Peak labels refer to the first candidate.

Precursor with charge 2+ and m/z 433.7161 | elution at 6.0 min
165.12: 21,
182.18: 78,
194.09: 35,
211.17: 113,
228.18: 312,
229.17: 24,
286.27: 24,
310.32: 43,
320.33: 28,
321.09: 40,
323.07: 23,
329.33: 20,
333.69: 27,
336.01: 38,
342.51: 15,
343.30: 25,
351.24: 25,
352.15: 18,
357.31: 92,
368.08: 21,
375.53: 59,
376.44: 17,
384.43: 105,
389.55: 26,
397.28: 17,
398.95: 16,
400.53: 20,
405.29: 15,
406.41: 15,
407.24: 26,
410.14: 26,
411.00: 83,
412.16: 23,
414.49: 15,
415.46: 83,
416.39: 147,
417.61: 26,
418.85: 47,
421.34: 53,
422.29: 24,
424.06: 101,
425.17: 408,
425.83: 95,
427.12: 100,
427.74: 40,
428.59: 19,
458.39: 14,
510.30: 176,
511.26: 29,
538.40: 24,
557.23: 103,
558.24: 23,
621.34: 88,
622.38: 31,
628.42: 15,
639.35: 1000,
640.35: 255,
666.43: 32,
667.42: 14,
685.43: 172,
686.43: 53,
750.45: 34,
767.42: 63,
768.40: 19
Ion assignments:
* 182.18 = y1
* 310.32 = y2
* 510.30 = y4
* 639.35 = y5
* 767.42 = y6
* 384.43 = y6++
* 228.18 = b2
* 357.31 = b3
* 557.23 = b5
* 685.43 = b6
* 421.34 = y3-H2O
* 621.34 = y5-H2O
* 750.45 = y6-NH3
* 211.17 = b2-NH3
* 425.17 = precursor-H2O++
* 511.26 = y4 isotope
* 558.24 = b5 isotope
* 640.35 = y5 isotope
* 686.43 = b6 isotope
* 768.40 = y6 isotope
Candidates: {"VQEAEKY": "very strong"}
Modifications: none | Molecular formula: C38H59N9O14 | Calculated mass: 865.4181 Da | Error: -0.6 ppm | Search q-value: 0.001 | Observed mass: 865.418 Da | Specificity: one end was not made by the enzyme

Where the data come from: Sample from Homo sapiens. The sample: strain: Expi293F; material: purified protein from PI-PLC-released cell supernatant; genotype: transient expression of HA-NTNG2; extract: HA affinity purification, in-gel chymotrypsin digest. Proteolysis: chymotrypsin. The instrument used was LTQ Orbitrap Velos. The fragment scans are low resolution (about ±0.5 m/z).